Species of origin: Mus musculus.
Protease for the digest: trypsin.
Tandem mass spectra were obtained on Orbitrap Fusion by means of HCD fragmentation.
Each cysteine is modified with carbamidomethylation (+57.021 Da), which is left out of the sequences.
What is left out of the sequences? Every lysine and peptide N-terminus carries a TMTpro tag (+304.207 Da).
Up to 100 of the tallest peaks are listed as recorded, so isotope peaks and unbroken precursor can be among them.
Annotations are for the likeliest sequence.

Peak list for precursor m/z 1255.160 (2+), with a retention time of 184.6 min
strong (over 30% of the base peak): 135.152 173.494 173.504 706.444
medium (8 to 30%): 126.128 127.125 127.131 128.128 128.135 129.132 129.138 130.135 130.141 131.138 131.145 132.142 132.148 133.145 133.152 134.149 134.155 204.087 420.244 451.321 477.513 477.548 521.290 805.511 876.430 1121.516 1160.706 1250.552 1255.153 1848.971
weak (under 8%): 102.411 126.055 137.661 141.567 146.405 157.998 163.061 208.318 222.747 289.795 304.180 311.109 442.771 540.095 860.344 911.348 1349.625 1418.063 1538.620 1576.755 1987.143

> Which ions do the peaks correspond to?
451.321  y1+ +K
706.444  y4+ +PSA
805.511  y5+ +V
1160.706  y8+ +NIQ
420.244  b1+ +D
521.290  b2+ +T
876.430  b5+ +PEE
1121.516  b7+ +NM
1250.552  b8+ +E
1349.625  b9+ +V
1576.755  b11+ +NI
126.128  reporter ion
127.125  reporter ion
127.131  reporter ion
128.128  reporter ion
128.135  reporter ion
129.132  reporter ion
129.138  reporter ion
130.135  reporter ion
130.141  reporter ion
131.138  reporter ion
131.145  reporter ion
132.142  reporter ion
132.148  reporter ion
133.145  reporter ion
133.152  reporter ion
134.149  reporter ion
134.155  reporter ion
135.152  reporter ion

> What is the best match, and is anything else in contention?
1. DTPEENMEVNIQVPSAK, 0.99